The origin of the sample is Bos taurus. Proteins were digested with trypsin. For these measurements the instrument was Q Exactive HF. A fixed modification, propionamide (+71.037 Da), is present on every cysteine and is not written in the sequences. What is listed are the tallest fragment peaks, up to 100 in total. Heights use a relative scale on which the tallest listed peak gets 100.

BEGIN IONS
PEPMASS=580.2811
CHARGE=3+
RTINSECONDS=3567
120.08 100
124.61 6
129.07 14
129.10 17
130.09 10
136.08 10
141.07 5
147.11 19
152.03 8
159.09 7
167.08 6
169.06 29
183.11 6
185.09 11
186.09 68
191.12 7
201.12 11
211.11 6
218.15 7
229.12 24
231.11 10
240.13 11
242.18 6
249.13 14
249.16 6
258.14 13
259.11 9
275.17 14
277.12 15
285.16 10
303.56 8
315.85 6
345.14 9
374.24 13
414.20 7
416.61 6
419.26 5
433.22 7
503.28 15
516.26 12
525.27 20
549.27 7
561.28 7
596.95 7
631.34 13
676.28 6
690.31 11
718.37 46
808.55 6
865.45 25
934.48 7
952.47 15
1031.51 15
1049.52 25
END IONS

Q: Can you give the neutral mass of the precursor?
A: 1737.821 Da, calculated as (m/z − 1.00728) × 3.

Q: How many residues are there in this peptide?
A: 15 residues long.

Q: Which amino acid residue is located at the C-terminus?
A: Lysine [K].

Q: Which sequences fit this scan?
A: GQVEFEPSFSQEVQK
Est. probability: 99%

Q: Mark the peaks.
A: 120.08 is imm(F); 129.10 is y1-H2O; 130.09 is y1-NH3; 147.11 is y1; 167.08 is internal PS-H2O; 169.06 is b2-NH3; 185.09 is internal PS; 186.09 is b2; 201.12 is internal VE-CO; 211.11 is internal VE-H2O; 229.12 is internal VE; 249.13 is internal EF-CO; 258.14 is y2-NH3; 259.11 is internal EF-H2O; 275.17 is y2; 277.12 is internal EF; 285.16 is b3; 345.14 is internal SQE; 374.24 is y3; 414.20 is b4; 433.22 is y7(2+); 503.28 is y4; 516.26 is y9-H2O(2+); 525.27 is y9(2+); 561.28 is b5; 631.34 is y5; 690.31 is b6; 718.37 is y6; 865.45 is y7; 934.48 is y8-H2O; 952.47 is y8; 1031.51 is y9-H2O; 1049.52 is y9

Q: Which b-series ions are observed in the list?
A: b2, b3, b4, b5 and b6.